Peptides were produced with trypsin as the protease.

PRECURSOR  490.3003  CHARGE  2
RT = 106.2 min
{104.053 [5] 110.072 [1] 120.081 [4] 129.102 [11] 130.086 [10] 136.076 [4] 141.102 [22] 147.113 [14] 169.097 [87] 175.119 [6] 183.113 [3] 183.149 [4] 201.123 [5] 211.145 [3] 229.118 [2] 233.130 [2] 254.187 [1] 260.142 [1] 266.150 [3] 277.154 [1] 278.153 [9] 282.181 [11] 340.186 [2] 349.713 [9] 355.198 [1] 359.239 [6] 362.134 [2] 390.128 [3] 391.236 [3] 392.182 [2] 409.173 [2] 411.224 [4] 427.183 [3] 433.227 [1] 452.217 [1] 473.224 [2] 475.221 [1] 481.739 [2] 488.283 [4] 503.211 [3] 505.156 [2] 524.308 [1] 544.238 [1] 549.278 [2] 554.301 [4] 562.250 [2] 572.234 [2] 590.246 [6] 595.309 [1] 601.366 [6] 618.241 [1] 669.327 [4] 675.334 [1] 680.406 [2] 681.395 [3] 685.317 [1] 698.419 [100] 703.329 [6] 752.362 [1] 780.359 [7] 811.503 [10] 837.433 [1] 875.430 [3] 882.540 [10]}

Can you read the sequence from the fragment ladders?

Converting the precursor at m/z 490.3003 (2+) to neutral mass gives 978.586 Da.

Starting from water plus a proton (19.018), the y series reads from the C-terminus:
y1 175.119: +156.101 = R
y3 359.239: +184.120 = maybe A + L/I; order not shown
y4 488.283: +129.044 = E
y5 601.366: +113.083 = L/I
y6 698.419: +97.053 = P
y7 811.503: +113.084 = L/I
y8 882.540: +71.037 = A
Intact peptide (MH+) less the final y ion: 97.05 = P

b ladder, starting at 1.007 for a proton, read from the N-terminus:
b2 169.097: +168.090 = maybe A + P; order not shown
b3 282.181: +113.084 = L/I

Combined: PALPLE<184.120>R. These steps give only the mass of each gap. L is written for L/I.

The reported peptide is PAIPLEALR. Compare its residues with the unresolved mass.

- AL: calculated 184.121, observed 184.120
The peptide's calculated mass is 978.586 Da.

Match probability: 99%
Assigned peaks: a2 141.10, b2 169.10, y1 175.12, int IP-CO 183.15, int IP 211.15, a3 254.19, b3 282.18, int PLE 340.19, y6(2+) 349.71, y3 359.24, int PLEA 411.22, y4 488.28, int PLEAL 524.31, y5 601.37, y6-H2O 680.41, y6-NH3 681.40, y6 698.42, y7 811.50, y8 882.54